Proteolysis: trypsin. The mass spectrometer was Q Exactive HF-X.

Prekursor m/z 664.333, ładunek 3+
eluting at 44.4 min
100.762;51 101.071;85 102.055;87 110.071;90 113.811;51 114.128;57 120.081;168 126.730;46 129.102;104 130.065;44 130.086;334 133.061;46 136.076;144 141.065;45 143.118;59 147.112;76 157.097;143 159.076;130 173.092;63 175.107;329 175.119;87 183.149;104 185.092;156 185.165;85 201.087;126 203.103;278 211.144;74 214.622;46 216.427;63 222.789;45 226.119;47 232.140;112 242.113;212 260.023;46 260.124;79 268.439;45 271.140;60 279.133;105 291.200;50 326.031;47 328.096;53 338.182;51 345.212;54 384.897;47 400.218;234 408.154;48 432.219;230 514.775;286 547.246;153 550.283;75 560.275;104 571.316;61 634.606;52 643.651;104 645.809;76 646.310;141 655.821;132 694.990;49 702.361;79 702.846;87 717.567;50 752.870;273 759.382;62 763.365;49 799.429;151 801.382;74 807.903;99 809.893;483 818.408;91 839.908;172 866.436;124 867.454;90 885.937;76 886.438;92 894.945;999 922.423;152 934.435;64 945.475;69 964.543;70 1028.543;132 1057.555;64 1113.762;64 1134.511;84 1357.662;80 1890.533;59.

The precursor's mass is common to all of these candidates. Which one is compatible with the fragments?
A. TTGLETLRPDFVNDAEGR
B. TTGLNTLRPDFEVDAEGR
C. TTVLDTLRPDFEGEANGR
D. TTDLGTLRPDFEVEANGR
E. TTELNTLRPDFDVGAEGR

Best fit: B

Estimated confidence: 99%
Identified fragments: 102.06 is imm E | 120.08 is imm F | 141.07 is TG-H2O internal | 159.08 is TG internal | 173.09 is AE-CO internal | 175.11 is a2 | 175.12 is y1 | 185.09 is b2-H2O | 201.09 is AE internal | 203.10 is b2 | 232.14 is y2 | 242.11 is b3-H2O | 260.12 is b3 | 432.22 is y4 | 547.25 is y5 | 645.81 is y11++ | 646.31 is y6 | 752.87 is y13++ | 801.38 is y14-NH3++ | 809.89 is y14++ | 866.44 is y15++ | 885.94 is y16-H2O++ | 886.44 is y16-NH3++ | 894.95 is y16++ | 922.42 is y8 | 945.48 is y17++ | 1134.51 is y10